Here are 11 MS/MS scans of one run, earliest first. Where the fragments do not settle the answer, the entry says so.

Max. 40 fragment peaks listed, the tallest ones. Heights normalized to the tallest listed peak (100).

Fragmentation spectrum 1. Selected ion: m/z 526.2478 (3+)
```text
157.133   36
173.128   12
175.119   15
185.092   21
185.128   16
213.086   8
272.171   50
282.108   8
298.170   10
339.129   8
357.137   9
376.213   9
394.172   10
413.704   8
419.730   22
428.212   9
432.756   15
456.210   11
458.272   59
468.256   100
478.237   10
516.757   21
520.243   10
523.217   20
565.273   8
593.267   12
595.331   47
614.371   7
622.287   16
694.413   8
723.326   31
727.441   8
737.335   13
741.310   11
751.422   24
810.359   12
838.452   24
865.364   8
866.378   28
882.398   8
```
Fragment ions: y3 394.172; b10²⁺ 478.237; precursor-H2O³⁺ 520.243; y4 523.217; y5 622.287; y6 723.326; b8 741.310
Ranked matches:
* GGDLHSSSLTVEC(+57.02)SK 90%
Molecular formula: C63H105N19O26S | Monoisotopic mass: 1575.7199 Da | Backbone bonds with an ion: 5 of 14 | Order not shown by the fragments: G1-S8, C13-K15

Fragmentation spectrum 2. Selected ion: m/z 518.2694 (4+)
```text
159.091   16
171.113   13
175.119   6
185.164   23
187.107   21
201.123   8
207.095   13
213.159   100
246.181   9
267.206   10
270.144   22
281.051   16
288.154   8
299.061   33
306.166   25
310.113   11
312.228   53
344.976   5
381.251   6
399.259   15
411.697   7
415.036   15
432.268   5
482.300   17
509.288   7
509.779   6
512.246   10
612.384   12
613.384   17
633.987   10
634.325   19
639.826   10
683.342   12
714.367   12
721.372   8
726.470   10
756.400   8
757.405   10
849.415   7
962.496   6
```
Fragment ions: b2 171.113; y2 246.181; b6-H2O 512.246; y17³⁺ 633.987; y17³⁺ isotope 634.325; y12²⁺ 714.367; y7 849.415; y8 962.496
Ranked matches:
* VASGSQIHQSLLC(+57.02)DKAEVK 90%
Molecular formula: C87H148N26O30S | Monoisotopic mass: 2069.0575 Da | Backbone bonds with an ion: 5 of 18 | Order not shown by the fragments: V1-A2, S3-I7, H8-L11, C13-E17, V18-K19

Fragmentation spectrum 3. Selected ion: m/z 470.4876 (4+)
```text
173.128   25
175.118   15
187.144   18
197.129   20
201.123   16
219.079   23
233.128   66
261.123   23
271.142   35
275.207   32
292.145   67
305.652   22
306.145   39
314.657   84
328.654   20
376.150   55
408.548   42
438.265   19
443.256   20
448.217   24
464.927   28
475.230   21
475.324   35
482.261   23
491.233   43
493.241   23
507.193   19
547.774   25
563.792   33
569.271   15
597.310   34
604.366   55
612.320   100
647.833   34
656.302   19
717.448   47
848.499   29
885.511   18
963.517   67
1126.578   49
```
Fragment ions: int. SI-CO 173.128; int. SI 201.123; int. PY-CO 233.128; int. PY 261.123; y2 275.207; b5²⁺ 328.654; int. PYD 376.150; y10³⁺ 408.548; y4 475.324; y8²⁺ 482.261; int. KNYS 493.241; int. PYDM 507.193; y9²⁺ 563.792; b4 569.271; y5 604.366; y10²⁺ 612.320; b5 656.302; y6 717.448; y8 963.517; y9 1126.578
Ranked matches:
* YKNYSPYDMLESIKK 99%
Molecular formula: C86H131N19O26S | Monoisotopic mass: 1877.9233 Da | Backbone bonds with an ion: 8 of 14 | Order not shown by the fragments: Y1-Y4, D8-M9, S12-I13

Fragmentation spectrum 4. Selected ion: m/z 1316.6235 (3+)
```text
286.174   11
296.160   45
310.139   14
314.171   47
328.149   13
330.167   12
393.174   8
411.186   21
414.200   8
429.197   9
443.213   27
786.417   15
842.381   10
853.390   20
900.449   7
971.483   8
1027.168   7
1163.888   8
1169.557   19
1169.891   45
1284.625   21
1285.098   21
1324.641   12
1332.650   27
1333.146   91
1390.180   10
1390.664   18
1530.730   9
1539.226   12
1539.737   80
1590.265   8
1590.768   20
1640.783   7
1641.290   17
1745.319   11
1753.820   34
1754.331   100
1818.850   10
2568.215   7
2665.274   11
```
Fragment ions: a3 286.174; b3-H2O 296.160; int. PET-H2O 310.139; b3 314.171; int. PET 328.149; int. TVE 330.167; int. PTTN 414.200; int. PETT 429.197; b4 443.213; y6 786.417; b8-H2O 853.390; y7 900.449; y8 971.483; y23²⁺ 1332.650; y27-NH3²⁺ 1530.730; y27²⁺ 1539.226; y14-NH3 1640.783; b32-H2O²⁺ 1754.331
Ranked matches:
* (+42.01)-ATVEPETTPTTNPPPVEEEKTESNQEVANPEHYIK 60%

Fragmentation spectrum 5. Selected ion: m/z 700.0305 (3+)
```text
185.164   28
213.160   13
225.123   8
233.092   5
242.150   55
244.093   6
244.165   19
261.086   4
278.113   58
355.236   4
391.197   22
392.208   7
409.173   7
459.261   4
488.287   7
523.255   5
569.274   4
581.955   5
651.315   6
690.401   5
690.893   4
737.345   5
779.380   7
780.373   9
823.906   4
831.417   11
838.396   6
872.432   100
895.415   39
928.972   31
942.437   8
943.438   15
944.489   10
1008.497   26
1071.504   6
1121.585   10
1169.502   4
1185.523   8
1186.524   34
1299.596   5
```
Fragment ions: b2-NH3 225.123; b2 242.150; b3 355.236; y4 392.208; y5 523.255; y16³⁺ 581.955; y15²⁺ 823.906; y16²⁺ 872.432; y17²⁺ 928.972
Ranked matches:
* LQIPEEEREPVAAIMTGSK 90%
Molecular formula: C90H152N24O31S | Monoisotopic mass: 2097.0776 Da | Backbone bonds with an ion: 5 of 18 | Order not shown by the fragments: L1-Q2, E5-I14, T16-K19

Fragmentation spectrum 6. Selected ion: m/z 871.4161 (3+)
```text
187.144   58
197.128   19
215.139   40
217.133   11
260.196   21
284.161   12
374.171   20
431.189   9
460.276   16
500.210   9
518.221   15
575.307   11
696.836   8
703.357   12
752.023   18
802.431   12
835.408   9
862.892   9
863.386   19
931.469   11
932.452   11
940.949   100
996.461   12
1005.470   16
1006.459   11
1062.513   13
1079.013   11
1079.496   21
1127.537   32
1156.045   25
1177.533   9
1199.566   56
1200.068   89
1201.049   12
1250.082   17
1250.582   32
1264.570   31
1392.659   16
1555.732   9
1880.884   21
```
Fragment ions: a2 187.144; b2-H2O 197.128; b2 215.139; y2 260.196; b3-H2O 284.161; int. PFE 374.171; int. GPFE 431.189; y4 460.276; y5 575.307; y12²⁺ 696.836; y6 703.357; y7 802.431; y8 931.469; y16²⁺ 940.949; y17-H2O²⁺ 996.461; y17²⁺ 1005.470; y9 1062.513; y18²⁺ 1079.013; y19²⁺ 1127.537; y20²⁺ 1156.045; y10 1177.533; y21²⁺ 1199.566; y21²⁺ isotope 1200.068; y22²⁺ 1250.082; y22²⁺ isotope 1250.582; y11 1264.570; y12 1392.659; y13 1555.732; y16 1880.884
Ranked matches:
* ITSGPFEPDLYKSDMEVQDAELK 99%
Molecular formula: C115H178N26O41S | Monoisotopic mass: 2611.2364 Da | Backbone bonds with an ion: 18 of 22 | Order not shown by the fragments: P8-L10, A20-E21, L22-K23

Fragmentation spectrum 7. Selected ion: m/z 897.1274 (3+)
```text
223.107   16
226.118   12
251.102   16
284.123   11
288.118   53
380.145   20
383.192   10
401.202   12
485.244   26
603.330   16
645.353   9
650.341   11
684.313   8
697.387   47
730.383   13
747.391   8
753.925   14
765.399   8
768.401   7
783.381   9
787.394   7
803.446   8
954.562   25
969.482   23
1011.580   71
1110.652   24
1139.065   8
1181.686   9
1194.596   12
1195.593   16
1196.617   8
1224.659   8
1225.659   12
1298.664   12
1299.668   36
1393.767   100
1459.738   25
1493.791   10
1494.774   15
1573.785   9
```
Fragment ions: y12²⁺ 730.383; y13²⁺ 787.394; y12 1459.738; y13 1573.785
Ranked matches:
* AVDEGYGVIVLNPNENYIEVEKPK 60%
Likely also present: SAELPDAVGPIVQLQEK (2+, m/z 897.49): b3 288.118; b4 401.202; y5 645.353; y8 954.562; y9 1011.580; y10 1110.652; y11 1181.686; y13 1393.767

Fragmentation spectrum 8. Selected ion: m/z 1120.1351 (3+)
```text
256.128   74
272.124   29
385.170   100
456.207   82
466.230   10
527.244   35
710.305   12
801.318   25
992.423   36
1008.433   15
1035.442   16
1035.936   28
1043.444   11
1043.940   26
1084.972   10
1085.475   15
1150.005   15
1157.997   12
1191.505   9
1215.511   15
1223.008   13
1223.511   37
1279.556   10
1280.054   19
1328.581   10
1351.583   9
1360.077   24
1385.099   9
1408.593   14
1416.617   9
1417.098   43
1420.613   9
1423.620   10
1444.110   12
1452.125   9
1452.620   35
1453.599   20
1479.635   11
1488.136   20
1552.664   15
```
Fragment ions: b3 256.128; int. AAE 272.124; b4 385.170; b5 456.207; y4 466.230; b6 527.244; y6 710.305; b8 801.318; y9 992.423; y19²⁺ 1035.442; y19²⁺ isotope 1035.936; b10-H2O 1043.444; y20²⁺ 1084.972; y20²⁺ isotope 1085.475; y22²⁺ 1223.008; b23-H2O²⁺ 1223.511; y23²⁺ 1279.556; y23²⁺ isotope 1280.054; y25²⁺ 1416.617; y13 1423.620; y26²⁺ 1452.125; y14 1552.664
Ranked matches:
* (+42.01)-AAAEAANC(+57.02)IM(+15.99)EVSC(+57.02)AQAESSEKPNAEDMTSK 90%
Molecular formula: C132H216N38O56S4 | Monoisotopic mass: 3357.4105 Da | Backbone bonds with an ion: 13 of 30 | Order not shown by the fragments: A1-A3, N7-C8, M10-E11, S13-A17, S19-K22, P23-A25, E26-D27, M28-K31

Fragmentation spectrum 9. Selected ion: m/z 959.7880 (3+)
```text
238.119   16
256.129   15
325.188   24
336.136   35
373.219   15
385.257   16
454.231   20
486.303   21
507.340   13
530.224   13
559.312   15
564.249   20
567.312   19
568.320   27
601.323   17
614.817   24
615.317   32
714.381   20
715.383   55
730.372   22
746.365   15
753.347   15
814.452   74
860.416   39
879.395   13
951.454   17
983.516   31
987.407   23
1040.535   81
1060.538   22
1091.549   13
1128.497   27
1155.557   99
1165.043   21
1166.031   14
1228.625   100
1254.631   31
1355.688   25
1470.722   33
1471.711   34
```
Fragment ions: int. TPG-H2O 238.119; int. TPG 256.129; y3 373.219; b5 530.224; y12²⁺ 614.817; y12²⁺ isotope 615.317; y8 860.416; b10 987.407; y10 1060.538; y12 1228.625
Ranked matches:
* NQGETPSGDTPGTFFLPASLSANNTPTR 60%

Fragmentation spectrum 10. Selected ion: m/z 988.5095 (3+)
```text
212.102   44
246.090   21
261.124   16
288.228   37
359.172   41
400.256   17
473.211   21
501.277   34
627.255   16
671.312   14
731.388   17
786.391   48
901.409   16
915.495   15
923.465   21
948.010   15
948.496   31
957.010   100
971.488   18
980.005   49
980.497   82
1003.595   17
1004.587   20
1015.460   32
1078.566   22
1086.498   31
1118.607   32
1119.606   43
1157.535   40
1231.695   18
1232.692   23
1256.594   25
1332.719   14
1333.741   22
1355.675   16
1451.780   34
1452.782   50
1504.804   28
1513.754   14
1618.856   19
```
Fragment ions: b4 400.256; y7 731.388; b9-H2O 923.465; y10 1078.566; y13 1451.780; y13 isotope 1452.782
Ranked matches:
* TGKIPVTDEEQTNVPYIYAIGDILEGK 60%

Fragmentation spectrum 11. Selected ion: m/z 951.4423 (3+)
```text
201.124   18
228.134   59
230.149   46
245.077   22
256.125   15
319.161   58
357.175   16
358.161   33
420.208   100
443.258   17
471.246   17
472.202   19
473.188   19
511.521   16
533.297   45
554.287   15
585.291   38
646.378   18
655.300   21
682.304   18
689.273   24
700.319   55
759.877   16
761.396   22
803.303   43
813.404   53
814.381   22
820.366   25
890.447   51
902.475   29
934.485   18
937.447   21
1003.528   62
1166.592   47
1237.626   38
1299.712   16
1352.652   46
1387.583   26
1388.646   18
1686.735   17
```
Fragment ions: b2 228.134; int. TK 230.149; int. ED 245.077; y3 319.161; b3 357.175; int. EDI 358.161; y4 420.208; int. IEDL 471.246; b4 472.202; int. EDID 473.188; y5 533.297; b5 585.291; y6 646.378; b6-H2O 682.304; b6 700.319; y7 761.396; b7 813.404; y8 890.447; y9 1003.528; y10 1166.592; y11 1237.626; y12 1352.652; b12 1387.583; b15 1686.735
Ranked matches:
* VQEDIDINTDDELDAYIEDLITKGD 99%
Molecular formula: C121H190N28O51 | Monoisotopic mass: 2851.3135 Da | Backbone bonds with an ion: 17 of 24 | Order not shown by the fragments: V1-Q2, N8-E12, K23-D25

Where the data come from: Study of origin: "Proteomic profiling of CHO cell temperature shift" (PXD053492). This one is from Cricetulus griseus. Sample conditions: strain: CHO-K1 (monoclonal antibody producing); material: cells; medium: SFM-II; treatment: 37 °C (no shift). Cleaved with trypsin. Recorded with HCD fragmentation (instrument: Orbitrap Eclipse).